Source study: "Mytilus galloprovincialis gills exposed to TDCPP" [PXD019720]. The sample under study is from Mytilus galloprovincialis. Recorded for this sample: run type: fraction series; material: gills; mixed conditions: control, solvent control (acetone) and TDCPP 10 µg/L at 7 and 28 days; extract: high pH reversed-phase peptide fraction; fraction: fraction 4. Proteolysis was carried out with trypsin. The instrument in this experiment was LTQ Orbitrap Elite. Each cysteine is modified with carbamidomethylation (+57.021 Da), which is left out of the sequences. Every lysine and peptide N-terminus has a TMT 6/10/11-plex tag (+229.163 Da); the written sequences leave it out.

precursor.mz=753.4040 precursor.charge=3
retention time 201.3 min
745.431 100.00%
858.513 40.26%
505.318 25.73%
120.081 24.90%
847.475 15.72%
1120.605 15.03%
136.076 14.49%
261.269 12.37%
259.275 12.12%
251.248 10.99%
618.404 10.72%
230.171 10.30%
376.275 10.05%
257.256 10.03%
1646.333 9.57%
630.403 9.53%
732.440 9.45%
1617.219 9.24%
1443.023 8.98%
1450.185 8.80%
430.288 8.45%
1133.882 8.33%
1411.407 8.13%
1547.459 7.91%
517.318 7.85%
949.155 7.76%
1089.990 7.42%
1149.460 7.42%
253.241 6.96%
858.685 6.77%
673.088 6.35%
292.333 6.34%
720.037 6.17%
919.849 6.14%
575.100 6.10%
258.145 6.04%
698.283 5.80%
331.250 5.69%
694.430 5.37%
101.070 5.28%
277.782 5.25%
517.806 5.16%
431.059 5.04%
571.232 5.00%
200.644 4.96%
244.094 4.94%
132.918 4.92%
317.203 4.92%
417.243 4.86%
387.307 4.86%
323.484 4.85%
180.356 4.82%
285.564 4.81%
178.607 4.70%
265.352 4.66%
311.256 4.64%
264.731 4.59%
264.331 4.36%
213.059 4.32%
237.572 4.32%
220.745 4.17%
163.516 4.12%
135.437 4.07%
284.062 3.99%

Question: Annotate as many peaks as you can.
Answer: y1 +K 376.275, y2 +E 505.318, y3 +L 618.404, y4 +N 732.440, y5 +D 847.475, b1 +S 317.203, b2 +L 430.288, b3 +S 517.318, b4 +L 630.403, b5 +D 745.431, b6 +L 858.513, b8 +FD 1120.605, DQ internal 244.094, immonium Q 101.070, immonium F 120.081, immonium Y 136.076, whole tag 230.171

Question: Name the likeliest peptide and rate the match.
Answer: SLSLDLFDQYDNLEK (99%)

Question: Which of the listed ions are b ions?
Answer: b1, b2, b3, b4, b5, b6 and b8.

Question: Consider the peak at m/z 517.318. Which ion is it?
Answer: m/z 517.318 is assigned as b3, that is, the first 3 residues (SLS), charge 1+.

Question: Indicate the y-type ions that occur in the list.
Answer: y1, y2, y3, y4 and y5.

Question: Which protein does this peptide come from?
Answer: Alanine--glyoxylate aminotransferase (MGAL_10B063802, A0A8B6CXJ2), residues 268 to 282.